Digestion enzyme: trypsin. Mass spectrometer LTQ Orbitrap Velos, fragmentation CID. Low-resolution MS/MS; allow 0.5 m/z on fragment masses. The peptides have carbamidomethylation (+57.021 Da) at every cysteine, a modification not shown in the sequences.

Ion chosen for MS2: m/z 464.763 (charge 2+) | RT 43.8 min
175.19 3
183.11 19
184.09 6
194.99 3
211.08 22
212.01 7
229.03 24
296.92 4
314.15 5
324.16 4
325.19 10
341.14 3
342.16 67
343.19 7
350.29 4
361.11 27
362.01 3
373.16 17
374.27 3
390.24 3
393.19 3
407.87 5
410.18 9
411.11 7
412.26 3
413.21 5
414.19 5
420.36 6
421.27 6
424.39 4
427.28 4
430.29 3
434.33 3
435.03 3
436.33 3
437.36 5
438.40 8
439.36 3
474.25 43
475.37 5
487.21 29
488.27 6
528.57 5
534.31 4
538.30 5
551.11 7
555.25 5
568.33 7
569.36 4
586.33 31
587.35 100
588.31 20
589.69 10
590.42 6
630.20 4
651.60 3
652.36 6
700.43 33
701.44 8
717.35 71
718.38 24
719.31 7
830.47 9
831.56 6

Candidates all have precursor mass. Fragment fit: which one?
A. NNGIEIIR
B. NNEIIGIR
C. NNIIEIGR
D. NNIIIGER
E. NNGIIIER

Candidate D. The number of matched b and y ions is 6 for A, 5 for B, 8 for C, 10 for D and 5 for E.

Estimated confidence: high
Assigned peaks: 175.19: y1 +R, 361.11: y3 +GE, 474.25: y4 +I, 587.35: y5 +I, 700.43: y6 +I, 229.03: b2 +NN, 342.16: b3 +I, 568.33: b5 +II, 211.08: b2-H2O, 324.16: b3-H2O, 325.19: b3-NH3, 314.15: a3, 427.28: a4, 362.01: y3 M+1, 475.37: y4 M+1, 588.31: y5 M+1, 701.44: y6 M+1